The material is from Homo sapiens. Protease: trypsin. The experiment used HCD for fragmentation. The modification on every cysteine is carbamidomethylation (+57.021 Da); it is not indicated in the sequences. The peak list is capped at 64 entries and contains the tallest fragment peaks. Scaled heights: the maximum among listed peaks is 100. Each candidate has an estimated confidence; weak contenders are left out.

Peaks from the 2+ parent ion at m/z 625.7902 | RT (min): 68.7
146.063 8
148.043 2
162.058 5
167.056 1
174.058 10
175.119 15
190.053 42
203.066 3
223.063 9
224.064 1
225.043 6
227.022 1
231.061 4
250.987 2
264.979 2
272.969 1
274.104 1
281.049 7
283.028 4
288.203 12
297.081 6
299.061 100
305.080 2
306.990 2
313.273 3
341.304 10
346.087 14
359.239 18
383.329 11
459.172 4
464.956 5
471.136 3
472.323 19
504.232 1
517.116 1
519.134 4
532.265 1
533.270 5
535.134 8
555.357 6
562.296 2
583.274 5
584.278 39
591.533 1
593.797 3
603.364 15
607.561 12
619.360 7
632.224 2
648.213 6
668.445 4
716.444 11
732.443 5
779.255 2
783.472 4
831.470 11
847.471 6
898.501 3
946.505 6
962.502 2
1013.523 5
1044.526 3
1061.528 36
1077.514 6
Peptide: [+42.0106]-M[+15.9949]DDDLMLALR, confident, 98%
Chemical formula: C51H87N13O19S2
Monoisotopic mass: 1249.5683 Da
Precursor error: -1.9 ppm
Bond coverage: 9 of 9
From protein: DNA-dependent metalloprotease SPRTN (SPRTN, Q9H040)
Position in protein: 1-10
Taxon: Homo sapiens
Order taken from the database: none
Peak identities:
190.053 → b1+
1061.528 → y9+
472.323 → y4+
359.239 → y3+
603.364 → y5+
175.119 → y1+
346.087 → int. DDD
288.203 → y2+
831.470 → y7+
716.444 → y6+
535.134 → b4+
648.213 → b5+
946.505 → y8+
162.058 → a1+
459.172 → int. DDDL
471.136 → b4-CH4SO+
305.080 → b2+
779.255 → b6+